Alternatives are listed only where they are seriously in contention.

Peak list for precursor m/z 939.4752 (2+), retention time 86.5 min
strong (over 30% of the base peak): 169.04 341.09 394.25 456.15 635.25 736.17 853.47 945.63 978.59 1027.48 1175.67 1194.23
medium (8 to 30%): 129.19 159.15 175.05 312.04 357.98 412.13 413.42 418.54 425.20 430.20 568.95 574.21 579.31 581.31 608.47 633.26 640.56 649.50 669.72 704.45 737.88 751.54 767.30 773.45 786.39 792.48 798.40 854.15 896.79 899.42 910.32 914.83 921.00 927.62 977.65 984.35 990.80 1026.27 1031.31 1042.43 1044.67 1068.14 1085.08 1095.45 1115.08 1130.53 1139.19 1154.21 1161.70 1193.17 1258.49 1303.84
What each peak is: 175.05 is y_1 | 341.09 is b_4 | 394.25 is b_5-18 | 412.13 is b_5 | 853.47 is y_15(2+) | 927.62 is y_8-18 | 945.63 is y_8 | 1044.67 is y_9 | 1161.70 is b_11 | 1175.67 is y_10 | 1303.84 is y_11
Ranked matches: {"TAPAAYQMVLDQLATER": 0.99}
Modified residues: none; Formula: C81H132N22O27S; Calculated monoisotopic mass: 1876.9353 Da; Share of listed intensity explained: 25%; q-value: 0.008; Observed mass: 1876.936 Da

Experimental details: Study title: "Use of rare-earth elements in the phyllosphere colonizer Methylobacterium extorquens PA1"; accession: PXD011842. Organism of origin: Methylorubrum extorquens PA1. Sample details: strain: PA1; material: bacterial cells. Peptides were generated by digestion with trypsin. Precursors were fragmented using HCD; instrument: Orbitrap Fusion. Low-resolution MS/MS; allow 0.5 m/z on fragment masses.